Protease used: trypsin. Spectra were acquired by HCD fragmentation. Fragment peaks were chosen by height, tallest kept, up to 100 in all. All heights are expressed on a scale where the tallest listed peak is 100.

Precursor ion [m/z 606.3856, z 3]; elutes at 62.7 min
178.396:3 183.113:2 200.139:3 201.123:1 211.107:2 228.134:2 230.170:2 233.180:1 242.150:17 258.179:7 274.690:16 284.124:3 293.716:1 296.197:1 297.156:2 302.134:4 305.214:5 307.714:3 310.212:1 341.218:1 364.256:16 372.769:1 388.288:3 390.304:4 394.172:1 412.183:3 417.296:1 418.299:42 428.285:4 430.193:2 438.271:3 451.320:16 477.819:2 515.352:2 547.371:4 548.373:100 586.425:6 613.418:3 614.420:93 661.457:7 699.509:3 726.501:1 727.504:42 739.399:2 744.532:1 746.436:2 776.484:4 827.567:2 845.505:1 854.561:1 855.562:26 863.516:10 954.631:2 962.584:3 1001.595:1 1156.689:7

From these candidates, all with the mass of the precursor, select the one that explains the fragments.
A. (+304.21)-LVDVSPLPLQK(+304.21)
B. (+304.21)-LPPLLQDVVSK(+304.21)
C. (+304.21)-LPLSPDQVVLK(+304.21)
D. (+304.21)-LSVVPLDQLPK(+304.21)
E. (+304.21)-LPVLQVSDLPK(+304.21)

E: (+304.21)-LPVLQVSDLPK(+304.21). Tally of matched b and y ions: 2 for A, 3 for B, 3 for C, 6 for D and 14 for E.

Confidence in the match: 99%
Fragment annotation: y1 at 451.320; y2 at 548.373; y2²⁺ at 274.690; y3 at 661.457; y4 at 776.484; y5 at 863.516; y6 at 962.584; b1 at 418.299; b2 at 515.352; b3 at 614.420; b4 at 727.504; b5 at 855.562; b6 at 954.631; b8 at 1156.689; y5-H2O at 845.505; a1 at 390.304; a3 at 586.425; a4 at 699.509; a5 at 827.567; int. QV-CO at 200.139; int. QV at 228.134; int. LQ at 242.150; int. VSD-H2O at 284.124; int. VSD at 302.134; int. PVL at 310.212; int. VLQ at 341.218; int. QVSD at 430.193; int. PVLQ at 438.271; whole tag at 305.214